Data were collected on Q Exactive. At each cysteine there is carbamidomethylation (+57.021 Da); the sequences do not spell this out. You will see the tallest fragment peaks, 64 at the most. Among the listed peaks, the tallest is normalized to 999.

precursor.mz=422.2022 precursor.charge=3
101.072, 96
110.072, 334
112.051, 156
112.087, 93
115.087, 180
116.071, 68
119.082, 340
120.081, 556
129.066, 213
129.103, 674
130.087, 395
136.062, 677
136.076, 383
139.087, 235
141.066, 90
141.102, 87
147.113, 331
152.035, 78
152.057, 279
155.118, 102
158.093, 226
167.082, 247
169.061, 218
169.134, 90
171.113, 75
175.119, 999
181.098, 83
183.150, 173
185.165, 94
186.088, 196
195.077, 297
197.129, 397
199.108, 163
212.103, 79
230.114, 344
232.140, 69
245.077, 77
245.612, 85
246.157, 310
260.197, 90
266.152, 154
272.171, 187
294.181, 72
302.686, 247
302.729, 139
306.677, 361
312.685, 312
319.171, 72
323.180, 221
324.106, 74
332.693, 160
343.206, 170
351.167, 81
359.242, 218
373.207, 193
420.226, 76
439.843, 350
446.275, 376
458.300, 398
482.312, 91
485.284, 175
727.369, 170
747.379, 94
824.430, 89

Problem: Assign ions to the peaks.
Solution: 101.072 immonium Q, 112.087 immonium R-NH3, 158.093 y1-NH3, 175.119 y1, 212.103 b2-H2O, 230.114 b2, 246.157 y2, 272.171 y5²⁺, 306.677 y6-H3PO4²⁺, 343.206 b3, 359.242 y3, 446.275 y4, 727.369 y7-H3PO4, 824.430 y8-H3PO4

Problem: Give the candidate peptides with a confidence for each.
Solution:
1. TQLPDS(ph)PSIAR - 99%

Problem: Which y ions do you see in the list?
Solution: y1, y2, y3, y4 and y5.

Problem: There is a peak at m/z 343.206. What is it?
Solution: Identity of m/z 343.206: b3 - the first 3 residues (TQL), charge 1+.